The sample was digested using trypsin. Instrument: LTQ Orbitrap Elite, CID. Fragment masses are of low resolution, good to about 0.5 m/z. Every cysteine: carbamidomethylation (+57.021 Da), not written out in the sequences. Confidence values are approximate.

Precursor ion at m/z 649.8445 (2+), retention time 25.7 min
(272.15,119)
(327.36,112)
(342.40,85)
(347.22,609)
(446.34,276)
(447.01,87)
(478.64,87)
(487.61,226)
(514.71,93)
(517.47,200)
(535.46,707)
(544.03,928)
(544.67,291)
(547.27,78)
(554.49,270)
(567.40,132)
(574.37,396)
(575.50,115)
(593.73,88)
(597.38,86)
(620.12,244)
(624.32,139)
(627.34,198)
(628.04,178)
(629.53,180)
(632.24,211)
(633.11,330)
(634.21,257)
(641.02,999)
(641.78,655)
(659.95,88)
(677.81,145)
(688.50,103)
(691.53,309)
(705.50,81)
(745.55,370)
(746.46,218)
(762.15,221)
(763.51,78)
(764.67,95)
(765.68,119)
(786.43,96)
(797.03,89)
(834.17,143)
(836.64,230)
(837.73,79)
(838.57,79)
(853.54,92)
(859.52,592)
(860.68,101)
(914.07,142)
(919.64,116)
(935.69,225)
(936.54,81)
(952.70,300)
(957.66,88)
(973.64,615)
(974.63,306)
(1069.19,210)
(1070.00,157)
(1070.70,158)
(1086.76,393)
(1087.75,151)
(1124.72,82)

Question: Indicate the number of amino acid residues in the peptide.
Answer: Its length is 13 residues.

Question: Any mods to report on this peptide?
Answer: No, nothing to report.

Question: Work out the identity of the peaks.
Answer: y3 +GDR (347.22), y4 +V (446.34), y5 +A (517.47), y6 +G (574.37), y7 +N (688.50), y8 +G (745.55), y9 +N (859.52), y10 +N (973.64), y10^2 (487.61), y11 +I (1086.76), y11^2 (544.03), b5 (554.49), b9 (853.54), b10 +V (952.70), b12 +GD (1124.72), b9-17 (836.64), b10-17 (935.69), p-18^2 (641.02), y6 iso1 (575.50), y8 iso1 (746.46), b9-17 iso1 (837.73), y9 iso1 (860.68), b10-17 iso1 (936.54), y10 iso1 (974.63), y11 iso1 (1087.75)

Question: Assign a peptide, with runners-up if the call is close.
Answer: LVINNGNGAVGDR
Confidence: very strong